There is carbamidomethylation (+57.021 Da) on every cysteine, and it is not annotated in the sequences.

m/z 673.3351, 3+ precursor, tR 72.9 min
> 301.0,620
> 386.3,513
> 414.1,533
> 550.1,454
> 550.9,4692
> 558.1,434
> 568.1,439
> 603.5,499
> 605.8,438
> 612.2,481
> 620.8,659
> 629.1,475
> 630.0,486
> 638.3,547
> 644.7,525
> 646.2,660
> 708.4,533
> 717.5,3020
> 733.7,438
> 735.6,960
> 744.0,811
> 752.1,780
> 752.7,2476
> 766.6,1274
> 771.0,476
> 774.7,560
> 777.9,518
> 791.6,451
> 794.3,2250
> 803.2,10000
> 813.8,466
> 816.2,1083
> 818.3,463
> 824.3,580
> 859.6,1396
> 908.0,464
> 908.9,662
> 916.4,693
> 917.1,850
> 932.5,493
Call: DANITALPKPEPKMYENS
Chance of being right: 0.90
Formula: C88H140N22O30S | Calculated mass: 2016.9826 Da | Error: +0.4 ppm | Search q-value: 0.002 | Protein match: Uncharacterized protein C594.02c (SPCC594.02c, O74505) | Protein positions: 280-297
Matched peaks:
> 301.0,620 b(3)
> 386.3,513 ?
> 414.1,533 b(4)
> 550.1,454 ?
> 550.9,4692 ?
> 558.1,434 ?
> 568.1,439 ?
> 603.5,499 ?
> 605.8,438 ?
> 612.2,481 ?
> 620.8,659 ?
> 629.1,475 ?
> 630.0,486 ?
> 638.3,547 ?
> 644.7,525 ?
> 646.2,660 ?
> 708.4,533 ?
> 717.5,3020 ?
> 733.7,438 ?
> 735.6,960 ?
> 744.0,811 ?
> 752.1,780 ?
> 752.7,2476 y(13) 2+
> 766.6,1274 ?
> 771.0,476 ?
> 774.7,560 ?
> 777.9,518 ?
> 791.6,451 ?
> 794.3,2250 y(14)-H2O 2+ or y(14)-NH3 2+
> 803.2,10000 y(14) 2+
> 813.8,466 ?
> 816.2,1083 ?
> 818.3,463 ?
> 824.3,580 ?
> 859.6,1396 y(15) 2+
> 908.0,464 ?
> 908.9,662 ?
> 916.4,693 y(16) 2+
> 917.1,850 ?
> 932.5,493 ?

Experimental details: The sample material stems from Schizosaccharomyces pombe OY26. Recorded for this sample: strain: oy26; material: whole cell lysate; extract: in-gel digest with AspN. Cleavage enzyme: Asp-N. Mass spectrometer LTQ Orbitrap Elite, fragmentation CID. Fragment masses are of low resolution, good to about 0.5 m/z.